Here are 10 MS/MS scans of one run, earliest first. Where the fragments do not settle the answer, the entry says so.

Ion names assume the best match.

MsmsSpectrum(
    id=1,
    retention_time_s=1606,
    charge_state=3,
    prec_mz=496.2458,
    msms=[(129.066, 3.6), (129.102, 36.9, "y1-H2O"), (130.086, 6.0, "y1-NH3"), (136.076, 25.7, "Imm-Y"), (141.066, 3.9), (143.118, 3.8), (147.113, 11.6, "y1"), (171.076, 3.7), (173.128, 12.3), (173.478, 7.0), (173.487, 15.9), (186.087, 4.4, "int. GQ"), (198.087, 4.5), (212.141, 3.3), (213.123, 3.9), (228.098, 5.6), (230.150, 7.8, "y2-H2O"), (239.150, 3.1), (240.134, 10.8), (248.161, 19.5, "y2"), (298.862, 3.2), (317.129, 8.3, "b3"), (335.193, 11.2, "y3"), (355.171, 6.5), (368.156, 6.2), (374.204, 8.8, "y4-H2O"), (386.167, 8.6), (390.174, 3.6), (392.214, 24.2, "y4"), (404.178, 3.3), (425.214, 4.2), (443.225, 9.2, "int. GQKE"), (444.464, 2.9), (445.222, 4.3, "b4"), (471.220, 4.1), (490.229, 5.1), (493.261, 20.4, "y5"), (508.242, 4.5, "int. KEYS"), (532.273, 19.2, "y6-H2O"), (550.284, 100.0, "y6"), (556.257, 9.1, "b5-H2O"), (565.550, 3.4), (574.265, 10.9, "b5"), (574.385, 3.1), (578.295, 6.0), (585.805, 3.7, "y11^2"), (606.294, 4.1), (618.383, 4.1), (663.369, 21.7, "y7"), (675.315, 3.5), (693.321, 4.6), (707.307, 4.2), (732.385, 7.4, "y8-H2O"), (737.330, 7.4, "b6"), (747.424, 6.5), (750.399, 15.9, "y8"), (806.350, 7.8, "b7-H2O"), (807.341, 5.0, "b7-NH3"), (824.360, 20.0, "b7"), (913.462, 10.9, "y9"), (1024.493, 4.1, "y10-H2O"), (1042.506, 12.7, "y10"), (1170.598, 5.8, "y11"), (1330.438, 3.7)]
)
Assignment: MGQKEYSIGTGSTK (prob. 0.99)

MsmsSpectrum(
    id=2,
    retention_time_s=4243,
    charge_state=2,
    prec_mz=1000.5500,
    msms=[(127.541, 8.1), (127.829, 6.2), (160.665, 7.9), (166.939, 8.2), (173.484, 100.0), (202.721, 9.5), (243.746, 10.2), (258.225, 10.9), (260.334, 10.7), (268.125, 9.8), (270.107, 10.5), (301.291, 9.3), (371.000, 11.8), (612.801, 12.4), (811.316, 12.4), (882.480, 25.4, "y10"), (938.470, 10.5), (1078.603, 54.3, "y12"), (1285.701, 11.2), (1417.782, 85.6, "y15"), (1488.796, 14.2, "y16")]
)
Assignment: GIVNGAAPELPVPTGGPAVGAR (prob. 0.60)

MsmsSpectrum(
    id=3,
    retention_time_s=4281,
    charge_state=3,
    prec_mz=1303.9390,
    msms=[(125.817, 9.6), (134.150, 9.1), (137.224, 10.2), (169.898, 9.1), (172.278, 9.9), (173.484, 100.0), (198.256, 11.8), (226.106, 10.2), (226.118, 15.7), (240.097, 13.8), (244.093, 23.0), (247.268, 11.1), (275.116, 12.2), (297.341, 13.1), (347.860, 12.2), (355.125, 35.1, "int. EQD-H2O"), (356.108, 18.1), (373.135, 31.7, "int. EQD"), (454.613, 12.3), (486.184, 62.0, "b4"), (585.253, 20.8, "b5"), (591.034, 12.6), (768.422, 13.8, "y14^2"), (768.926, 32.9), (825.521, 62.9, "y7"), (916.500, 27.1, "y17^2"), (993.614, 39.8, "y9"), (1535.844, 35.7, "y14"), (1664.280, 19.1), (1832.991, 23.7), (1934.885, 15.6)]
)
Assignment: [Acetyl]-AEQDVENDLLDYDEEEEPQAPQESTPAPPKKDIK (prob. 0.60)

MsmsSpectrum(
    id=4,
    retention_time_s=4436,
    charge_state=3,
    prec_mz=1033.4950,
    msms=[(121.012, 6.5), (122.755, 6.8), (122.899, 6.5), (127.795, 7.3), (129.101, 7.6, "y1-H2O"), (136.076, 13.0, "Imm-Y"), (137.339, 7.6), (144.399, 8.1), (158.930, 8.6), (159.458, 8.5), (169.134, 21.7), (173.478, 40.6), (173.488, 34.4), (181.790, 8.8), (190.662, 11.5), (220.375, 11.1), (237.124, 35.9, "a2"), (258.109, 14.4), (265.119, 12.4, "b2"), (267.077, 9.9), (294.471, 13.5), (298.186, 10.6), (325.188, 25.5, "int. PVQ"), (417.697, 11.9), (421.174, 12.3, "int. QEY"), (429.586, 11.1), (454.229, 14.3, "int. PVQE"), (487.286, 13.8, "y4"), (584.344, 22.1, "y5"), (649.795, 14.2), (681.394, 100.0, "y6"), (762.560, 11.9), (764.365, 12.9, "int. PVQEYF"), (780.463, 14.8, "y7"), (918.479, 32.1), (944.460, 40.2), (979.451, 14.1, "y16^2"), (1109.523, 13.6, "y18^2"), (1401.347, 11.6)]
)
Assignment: TYPVQEYFLEDC[Carbamidomethyl]IQM[Oxidation]THFVPPPKDK (prob. 0.90)

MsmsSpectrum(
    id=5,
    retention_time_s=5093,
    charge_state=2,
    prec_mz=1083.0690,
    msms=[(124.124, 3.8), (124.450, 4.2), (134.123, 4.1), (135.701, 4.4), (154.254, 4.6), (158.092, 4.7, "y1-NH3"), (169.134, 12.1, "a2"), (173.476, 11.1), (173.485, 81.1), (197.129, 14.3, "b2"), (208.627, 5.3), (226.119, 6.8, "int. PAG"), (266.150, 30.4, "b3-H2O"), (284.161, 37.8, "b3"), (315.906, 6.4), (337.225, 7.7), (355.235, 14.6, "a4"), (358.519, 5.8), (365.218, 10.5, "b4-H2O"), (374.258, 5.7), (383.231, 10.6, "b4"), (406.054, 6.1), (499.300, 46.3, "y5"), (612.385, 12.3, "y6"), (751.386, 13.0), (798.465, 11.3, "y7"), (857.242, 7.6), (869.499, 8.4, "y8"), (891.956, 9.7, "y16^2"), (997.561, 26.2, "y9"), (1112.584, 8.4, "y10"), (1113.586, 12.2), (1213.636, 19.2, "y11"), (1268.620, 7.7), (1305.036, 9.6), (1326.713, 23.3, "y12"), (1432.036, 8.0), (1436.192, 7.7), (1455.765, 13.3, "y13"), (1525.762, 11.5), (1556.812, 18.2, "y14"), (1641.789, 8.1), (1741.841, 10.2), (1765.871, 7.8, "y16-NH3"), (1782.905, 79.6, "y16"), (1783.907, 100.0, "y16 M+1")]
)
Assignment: VPSVPETELTDQAWLPAGVR (prob. 0.99)

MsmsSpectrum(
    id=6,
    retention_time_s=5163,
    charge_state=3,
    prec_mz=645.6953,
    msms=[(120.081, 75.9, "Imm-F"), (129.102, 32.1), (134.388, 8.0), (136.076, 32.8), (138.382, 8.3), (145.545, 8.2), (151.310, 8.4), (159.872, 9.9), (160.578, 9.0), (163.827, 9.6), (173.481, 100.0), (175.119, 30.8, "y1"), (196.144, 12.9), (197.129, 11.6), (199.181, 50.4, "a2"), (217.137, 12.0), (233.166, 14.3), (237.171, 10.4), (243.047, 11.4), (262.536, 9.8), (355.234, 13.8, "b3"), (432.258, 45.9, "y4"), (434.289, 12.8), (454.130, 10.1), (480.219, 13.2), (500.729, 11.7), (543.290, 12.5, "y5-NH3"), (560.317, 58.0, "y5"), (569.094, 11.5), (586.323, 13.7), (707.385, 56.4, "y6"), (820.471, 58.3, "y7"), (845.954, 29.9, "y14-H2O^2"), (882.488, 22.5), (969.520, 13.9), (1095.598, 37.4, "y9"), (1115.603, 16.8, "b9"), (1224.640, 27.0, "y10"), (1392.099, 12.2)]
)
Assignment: LLQLDKEFQLFQGVTR (prob. 0.99)

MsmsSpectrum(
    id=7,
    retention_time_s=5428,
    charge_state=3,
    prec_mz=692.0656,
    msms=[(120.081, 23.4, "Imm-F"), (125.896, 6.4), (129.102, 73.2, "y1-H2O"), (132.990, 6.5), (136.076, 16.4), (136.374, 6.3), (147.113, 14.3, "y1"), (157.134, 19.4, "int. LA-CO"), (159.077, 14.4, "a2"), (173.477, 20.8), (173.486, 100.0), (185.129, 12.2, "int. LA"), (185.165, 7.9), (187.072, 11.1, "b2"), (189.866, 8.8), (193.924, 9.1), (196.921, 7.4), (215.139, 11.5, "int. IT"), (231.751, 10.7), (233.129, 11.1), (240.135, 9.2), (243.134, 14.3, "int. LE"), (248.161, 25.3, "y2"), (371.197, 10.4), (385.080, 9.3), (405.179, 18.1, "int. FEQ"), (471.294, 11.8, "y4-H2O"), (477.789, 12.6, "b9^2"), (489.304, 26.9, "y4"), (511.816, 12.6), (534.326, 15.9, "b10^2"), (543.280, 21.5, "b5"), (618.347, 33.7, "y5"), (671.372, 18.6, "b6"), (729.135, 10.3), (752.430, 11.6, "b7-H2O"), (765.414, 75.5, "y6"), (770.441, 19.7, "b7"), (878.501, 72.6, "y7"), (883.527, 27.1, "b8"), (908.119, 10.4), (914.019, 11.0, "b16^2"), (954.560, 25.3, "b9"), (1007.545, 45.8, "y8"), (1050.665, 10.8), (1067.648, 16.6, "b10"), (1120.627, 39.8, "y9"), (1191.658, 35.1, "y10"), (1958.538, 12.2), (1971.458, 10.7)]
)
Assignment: GEKLDKVLALELFEQITK (prob. 0.99)

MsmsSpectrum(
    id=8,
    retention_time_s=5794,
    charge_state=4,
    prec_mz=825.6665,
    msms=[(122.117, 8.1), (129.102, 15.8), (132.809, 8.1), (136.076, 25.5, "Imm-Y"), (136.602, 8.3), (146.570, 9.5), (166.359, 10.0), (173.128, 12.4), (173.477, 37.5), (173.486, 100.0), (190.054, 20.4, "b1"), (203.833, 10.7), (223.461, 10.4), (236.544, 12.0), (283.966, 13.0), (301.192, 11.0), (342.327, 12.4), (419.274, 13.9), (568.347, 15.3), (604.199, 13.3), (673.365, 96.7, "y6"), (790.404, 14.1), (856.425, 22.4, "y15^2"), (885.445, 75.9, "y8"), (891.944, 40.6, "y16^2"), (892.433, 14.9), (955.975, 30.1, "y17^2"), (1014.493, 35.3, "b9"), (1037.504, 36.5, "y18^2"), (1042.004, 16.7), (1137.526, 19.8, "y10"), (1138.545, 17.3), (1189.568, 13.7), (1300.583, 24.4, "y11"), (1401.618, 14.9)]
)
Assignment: [Acetyl]-M[Oxidation]EGAKPTLQLVYQAVQALYHDPDPSGKER (prob. 0.90)

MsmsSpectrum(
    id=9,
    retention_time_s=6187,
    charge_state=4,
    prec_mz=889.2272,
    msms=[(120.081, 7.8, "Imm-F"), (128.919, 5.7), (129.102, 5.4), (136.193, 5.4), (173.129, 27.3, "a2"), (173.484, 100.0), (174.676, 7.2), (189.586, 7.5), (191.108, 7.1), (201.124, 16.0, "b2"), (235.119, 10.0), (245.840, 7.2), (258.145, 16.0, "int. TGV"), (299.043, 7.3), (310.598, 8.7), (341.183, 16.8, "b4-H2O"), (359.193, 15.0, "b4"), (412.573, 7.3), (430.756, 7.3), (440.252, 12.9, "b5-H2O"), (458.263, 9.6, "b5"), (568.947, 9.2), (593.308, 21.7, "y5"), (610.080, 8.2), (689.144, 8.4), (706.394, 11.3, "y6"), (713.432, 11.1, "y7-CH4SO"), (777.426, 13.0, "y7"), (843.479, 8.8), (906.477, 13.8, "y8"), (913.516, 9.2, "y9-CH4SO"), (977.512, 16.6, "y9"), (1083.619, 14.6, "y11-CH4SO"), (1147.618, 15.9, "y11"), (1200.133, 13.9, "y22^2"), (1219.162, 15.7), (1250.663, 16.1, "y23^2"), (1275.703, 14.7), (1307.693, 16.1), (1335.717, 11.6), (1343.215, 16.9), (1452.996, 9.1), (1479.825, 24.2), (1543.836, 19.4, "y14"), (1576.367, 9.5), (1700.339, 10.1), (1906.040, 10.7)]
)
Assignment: SLTGVVNAQALTSAFSPHTKPWIGLAEALGTLM[Oxidation]R (prob. 0.90)

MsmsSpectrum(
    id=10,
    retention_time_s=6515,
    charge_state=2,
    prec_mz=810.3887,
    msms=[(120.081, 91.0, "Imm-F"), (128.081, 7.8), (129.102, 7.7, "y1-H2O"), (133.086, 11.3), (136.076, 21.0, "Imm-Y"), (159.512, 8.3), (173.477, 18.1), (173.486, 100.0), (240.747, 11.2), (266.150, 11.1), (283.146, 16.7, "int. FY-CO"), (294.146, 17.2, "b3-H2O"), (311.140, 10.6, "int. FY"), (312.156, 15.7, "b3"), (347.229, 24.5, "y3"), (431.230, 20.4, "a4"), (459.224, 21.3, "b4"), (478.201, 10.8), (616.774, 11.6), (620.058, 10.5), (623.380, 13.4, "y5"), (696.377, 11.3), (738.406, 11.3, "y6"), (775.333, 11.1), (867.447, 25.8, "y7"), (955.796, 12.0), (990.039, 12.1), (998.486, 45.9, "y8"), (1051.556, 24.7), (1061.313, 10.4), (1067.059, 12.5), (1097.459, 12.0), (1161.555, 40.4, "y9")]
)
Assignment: [Gln->pyro-Glu]-QTVFYMEDYLTVK (prob. 0.99)

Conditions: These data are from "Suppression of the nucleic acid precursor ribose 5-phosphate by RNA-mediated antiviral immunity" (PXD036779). The sample comes from Homo sapiens. The study asks how the antiviral kinase PKR changes host glucose metabolism, and proposes that it phosphorylates and inhibits ribose 5-phosphate isomerase A (RPIA). In this proteomics part, split-Venus-tagged RPIA was co-expressed in PKR-suppressed HEK293 cells with either wild-type PKR or kinase-dead PKR (K296R). Complexes were captured by GFP-Trap to map phosphorylated residues. Experimental condition: strain: HEK293 (PKR suppressed); material: cells; time: 48 h after transfection; extract: GFP-Trap pull-down, tryptic digest. Enzymatic digestion was performed using trypsin. The instrument was Orbitrap Fusion.